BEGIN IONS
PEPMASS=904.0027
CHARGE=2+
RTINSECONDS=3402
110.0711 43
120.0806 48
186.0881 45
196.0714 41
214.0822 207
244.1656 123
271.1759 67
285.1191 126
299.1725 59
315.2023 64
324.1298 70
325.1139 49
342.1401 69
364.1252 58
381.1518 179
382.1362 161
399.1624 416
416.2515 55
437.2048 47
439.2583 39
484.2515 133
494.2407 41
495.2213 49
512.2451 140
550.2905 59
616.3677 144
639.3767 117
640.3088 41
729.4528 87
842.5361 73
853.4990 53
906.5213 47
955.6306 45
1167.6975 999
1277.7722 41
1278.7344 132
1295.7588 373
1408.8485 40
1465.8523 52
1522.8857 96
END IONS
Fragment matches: {"244.1656": "y2 +PK", "315.2023": "y3 +A", "416.2515": "y4 +T", "616.3677": "y6 +SL", "729.4528": "y7 +I", "842.5361": "y8 +L", "955.6306": "y9 +L", "1167.6975": "y11 +PD", "1295.7588": "y12 +Q", "1408.8485": "y13 +I", "1465.8523": "y14 +G", "1522.8857": "y15 +G", "214.0822": "b2 +[Acetyl]-GN", "285.1191": "b3 +A", "342.1401": "b4 +G", "399.1624": "b5 +G", "512.2451": "b6 +I", "640.3088": "b7 +Q", "1278.7344": "y12-NH3", "639.3767": "y12-H2O²⁺", "196.0714": "b2-H2O", "324.1298": "b4-H2O", "325.1139": "b4-NH3", "381.1518": "b5-H2O", "382.1362": "b5-NH3", "494.2407": "b6-H2O", "495.2213": "b6-NH3", "186.0881": "a2", "484.2515": "a6", "299.1725": "internal-GIQ", "439.2583": "internal-PDLL"}
Plausible peptides:
1. [Acetyl]-GNAGGIQPDLLISLTAPK - high
PTMs: acetylation on the N-terminus; Mass error: +1.2 ppm; Share of listed intensity explained: 90%; Taxon: Homo sapiens; Observed mass: 1805.991 Da

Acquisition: The sample was sourced from Homo sapiens. Digestion was done with trypsin. Fragmentation was done with HCD.